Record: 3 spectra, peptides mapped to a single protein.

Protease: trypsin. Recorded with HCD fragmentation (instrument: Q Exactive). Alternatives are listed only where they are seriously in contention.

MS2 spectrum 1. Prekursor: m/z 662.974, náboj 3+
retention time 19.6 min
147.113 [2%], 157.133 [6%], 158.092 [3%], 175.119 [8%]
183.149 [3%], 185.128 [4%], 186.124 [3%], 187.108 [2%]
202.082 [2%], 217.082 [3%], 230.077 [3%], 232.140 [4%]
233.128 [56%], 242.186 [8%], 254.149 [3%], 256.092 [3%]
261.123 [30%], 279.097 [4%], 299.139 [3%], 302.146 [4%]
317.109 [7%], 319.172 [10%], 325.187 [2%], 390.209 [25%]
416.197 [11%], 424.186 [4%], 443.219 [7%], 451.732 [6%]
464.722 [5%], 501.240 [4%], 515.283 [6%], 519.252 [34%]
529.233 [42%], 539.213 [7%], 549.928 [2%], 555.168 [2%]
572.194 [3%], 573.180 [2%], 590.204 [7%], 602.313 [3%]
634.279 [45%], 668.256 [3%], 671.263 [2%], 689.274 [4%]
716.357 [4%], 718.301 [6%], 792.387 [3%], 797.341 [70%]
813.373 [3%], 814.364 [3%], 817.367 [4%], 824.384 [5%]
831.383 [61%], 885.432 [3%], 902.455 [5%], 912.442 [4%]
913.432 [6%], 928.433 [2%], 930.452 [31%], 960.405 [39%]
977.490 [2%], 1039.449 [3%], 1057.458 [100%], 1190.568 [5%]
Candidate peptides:
* LKGSESNDVPYYDEASGR (prob. 0.99)
Annotation: 175.119 (y1), 232.140 (y2), 319.172 (y3), 390.209 (y4), 519.252 (y5), 634.279 (y6), 797.341 (y7), 960.405 (y8), 1057.458 (y9), 529.233 (y9++), 242.186 (b2), 515.283 (b5), 602.313 (b6), 716.357 (b7), 831.383 (b8), 416.197 (b8++), 930.452 (b9), 1190.568 (b11), 158.092 (y1-NH3), 302.146 (y3-NH3), 501.240 (y5-H2O), 1039.449 (y9-H2O), 813.373 (b8-H2O), 814.364 (b8-NH3), 912.442 (b9-H2O), 913.432 (b9-NH3), 902.455 (a9), 186.124 (int. KG), 202.082 (int. SN), 217.082 (int. SE), 230.077 (int. ND), 233.128 (int. PY-CO), 261.123 (int. PY), 279.097 (int. YD), 317.109 (int. SND), 424.186 (int. PYY), 539.213 (int. PYYD), 668.256 (int. PYYDE)

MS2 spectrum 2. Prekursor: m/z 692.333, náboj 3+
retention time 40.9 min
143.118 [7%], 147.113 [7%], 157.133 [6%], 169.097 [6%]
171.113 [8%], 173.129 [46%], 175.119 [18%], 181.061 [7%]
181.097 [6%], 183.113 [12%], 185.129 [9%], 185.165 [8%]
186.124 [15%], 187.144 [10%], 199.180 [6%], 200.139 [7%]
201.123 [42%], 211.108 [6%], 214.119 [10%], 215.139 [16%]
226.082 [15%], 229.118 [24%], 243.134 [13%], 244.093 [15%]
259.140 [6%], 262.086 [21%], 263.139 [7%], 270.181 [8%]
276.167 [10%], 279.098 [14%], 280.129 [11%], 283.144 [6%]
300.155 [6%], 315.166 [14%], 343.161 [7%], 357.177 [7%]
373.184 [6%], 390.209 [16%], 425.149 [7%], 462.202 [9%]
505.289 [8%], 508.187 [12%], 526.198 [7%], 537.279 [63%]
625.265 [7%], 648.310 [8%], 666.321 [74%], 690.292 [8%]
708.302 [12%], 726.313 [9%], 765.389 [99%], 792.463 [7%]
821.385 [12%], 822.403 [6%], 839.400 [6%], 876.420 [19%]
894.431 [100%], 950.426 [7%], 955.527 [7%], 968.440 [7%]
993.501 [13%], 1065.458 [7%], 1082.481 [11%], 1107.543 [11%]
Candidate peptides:
* TVNM(+15.99)YTLENVEVEFNTR (prob. 0.99)
Annotation: 175.119 (y1), 276.167 (y2), 390.209 (y3), 537.279 (y4), 666.321 (y5), 765.389 (y6), 894.431 (y7), 993.501 (y8), 1107.543 (y9), 201.123 (b2), 315.166 (b3), 462.202 (b4), 625.265 (b5), 726.313 (b6), 839.400 (b7), 968.440 (b8), 1082.481 (b9), 259.140 (y2-NH3), 373.184 (y3-NH3), 648.310 (y5-H2O), 876.420 (y7-H2O), 183.113 (b2-H2O), 708.302 (b6-H2O), 821.385 (b7-H2O), 950.426 (b8-H2O), 1065.458 (b9-NH3), 173.129 (a2), 186.124 (int. VN-CO), 187.144 (int. TL-CO), 211.108 (int. VE-H2O), 214.119 (int. VN), 215.139 (int. TL), 226.082 (int. EN-H2O), 229.118 (int. VE), 243.134 (int. LE), 244.093 (int. EN), 262.086 (int. NM(+15.99)), 343.161 (int. ENV), 357.177 (int. LEN), 425.149 (int. NM(+15.99)Y), 526.198 (int. NM(+15.99)YT)

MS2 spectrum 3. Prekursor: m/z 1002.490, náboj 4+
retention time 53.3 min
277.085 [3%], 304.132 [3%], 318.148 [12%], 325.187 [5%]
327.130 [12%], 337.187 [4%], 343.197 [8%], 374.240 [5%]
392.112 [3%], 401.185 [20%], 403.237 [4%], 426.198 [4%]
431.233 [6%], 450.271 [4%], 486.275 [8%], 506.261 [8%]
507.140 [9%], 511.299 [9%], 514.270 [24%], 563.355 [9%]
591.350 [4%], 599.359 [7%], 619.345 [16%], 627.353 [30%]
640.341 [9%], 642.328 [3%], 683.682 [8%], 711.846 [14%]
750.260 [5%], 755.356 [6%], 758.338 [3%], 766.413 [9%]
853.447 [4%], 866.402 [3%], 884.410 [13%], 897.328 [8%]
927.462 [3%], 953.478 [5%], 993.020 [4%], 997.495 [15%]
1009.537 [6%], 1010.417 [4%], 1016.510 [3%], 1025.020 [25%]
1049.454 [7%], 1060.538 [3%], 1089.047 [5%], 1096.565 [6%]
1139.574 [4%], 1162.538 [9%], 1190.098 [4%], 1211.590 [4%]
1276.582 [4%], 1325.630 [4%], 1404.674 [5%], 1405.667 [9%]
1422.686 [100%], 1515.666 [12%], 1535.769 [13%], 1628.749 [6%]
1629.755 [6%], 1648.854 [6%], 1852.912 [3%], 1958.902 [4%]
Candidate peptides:
* DKVYIFSGVM(+15.99)EDDITTGAPVGM(+15.99)IIPNDVIEDEHINK (prob. 0.99)
Annotation: 374.240 (y3), 511.299 (y4), 640.341 (y5), 884.410 (y7), 997.495 (y8), 1096.565 (y9), 1211.590 (y10), 1325.630 (y11), 1422.686 (y12), 711.846 (y12++), 1535.769 (y13), 1648.854 (y14), 1852.912 (y16), 1025.020 (y18++), 683.682 (y18+++), 1060.538 (y19++), 1089.047 (y20++), 1139.574 (y21++), 1190.098 (y22++), 343.197 (b3), 506.261 (b4), 619.345 (b5), 766.413 (b6), 853.447 (b7), 1009.537 (b9), 1515.666 (b13), 758.338 (b13++), 1628.749 (b14), 1958.902 (b18), 866.402 (y7-H2O), 1404.674 (y12-H2O), 1405.667 (y12-NH3), 993.020 (y18-CH4SO++), 1016.510 (y18-NH3++), 325.187 (b3-H2O), 591.350 (a5), 277.085 (int. M(+15.99)E), 304.132 (int. GVM(+15.99)), 318.148 (int. GM(+15.99)I), 327.130 (int. PND), 392.112 (int. M(+15.99)ED), 401.185 (int. PVGM(+15.99)), 426.198 (int. PNDV), 431.233 (int. GM(+15.99)II), 507.140 (int. M(+15.99)EDD), 514.270 (int. PVGM(+15.99)I), 627.353 (int. PVGM(+15.99)II), 1629.755 (b14 isotope)

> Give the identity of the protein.
Chorismate synthase (aroC, A3DDD8, Acetivibrio thermocellus).

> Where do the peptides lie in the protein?
DKVYIFSGVMEDDITTGAPVGMIIPNDVIEDEHINK (77-112), LKGSESNDVPYYDEASGR (277-294), TVNMYTLENVEVEFNTR (333-349).

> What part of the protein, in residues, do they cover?
18% coverage, from 71 of 394 residues.